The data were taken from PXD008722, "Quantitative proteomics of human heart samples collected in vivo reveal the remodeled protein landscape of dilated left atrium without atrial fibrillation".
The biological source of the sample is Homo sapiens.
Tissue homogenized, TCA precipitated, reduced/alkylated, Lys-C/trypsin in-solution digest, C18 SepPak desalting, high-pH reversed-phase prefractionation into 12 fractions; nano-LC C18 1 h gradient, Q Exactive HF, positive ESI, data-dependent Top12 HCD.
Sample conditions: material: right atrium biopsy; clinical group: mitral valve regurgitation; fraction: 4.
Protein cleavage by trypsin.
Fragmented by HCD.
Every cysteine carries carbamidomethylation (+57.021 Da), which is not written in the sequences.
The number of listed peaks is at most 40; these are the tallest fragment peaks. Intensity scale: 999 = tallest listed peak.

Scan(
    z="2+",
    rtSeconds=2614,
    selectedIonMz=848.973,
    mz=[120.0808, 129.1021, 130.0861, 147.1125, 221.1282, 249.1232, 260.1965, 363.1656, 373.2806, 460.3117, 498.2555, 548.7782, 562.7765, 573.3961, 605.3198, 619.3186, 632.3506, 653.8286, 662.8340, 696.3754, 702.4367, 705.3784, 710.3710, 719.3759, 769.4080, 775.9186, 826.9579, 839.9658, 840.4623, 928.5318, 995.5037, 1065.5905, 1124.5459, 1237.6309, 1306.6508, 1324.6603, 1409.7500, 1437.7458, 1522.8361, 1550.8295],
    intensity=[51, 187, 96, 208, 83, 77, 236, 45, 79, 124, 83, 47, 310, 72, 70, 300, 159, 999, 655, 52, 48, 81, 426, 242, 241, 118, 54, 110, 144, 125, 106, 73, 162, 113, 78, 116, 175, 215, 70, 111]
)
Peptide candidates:
  TFNIRHPEELSLLK 0.99
Modified residues: none
Chemical formula: C77H125N21O22
Calculated mass: 1695.9308 Da
Backbone bonds with an ion: 10 of 13
Measured neutral mass: 1695.931 Da
Order not shown by the fragments: T1-F2, I4-R5, P7-E8
Annotation: F immonium = 120.08, y1-H2O = 129.10, y1-NH3 = 130.09, y1 = 147.11, a2 = 221.13, b2 = 249.12, y2 = 260.20, b3 = 363.17, y3 = 373.28, y4 = 460.31, b8 2+ = 498.26, b9 2+ = 562.78, y5 = 573.40, b10 2+ = 619.32, b5 = 632.35, b11-H2O 2+ = 653.83, b11 2+ = 662.83, y6 = 702.44, b12-H2O 2+ = 710.37, b12 2+ = 719.38, b6 = 769.41, b13 2+ = 775.92, precursor-H2O 2+ = 839.97, precursor-NH3 2+ = 840.46, y8 = 928.53, b8 = 995.50, y9 = 1065.59, b9 = 1124.55, b10 = 1237.63, b11-H2O = 1306.65, b11 = 1324.66, a12 = 1409.75, b12 = 1437.75, a13 = 1522.84, b13 = 1550.83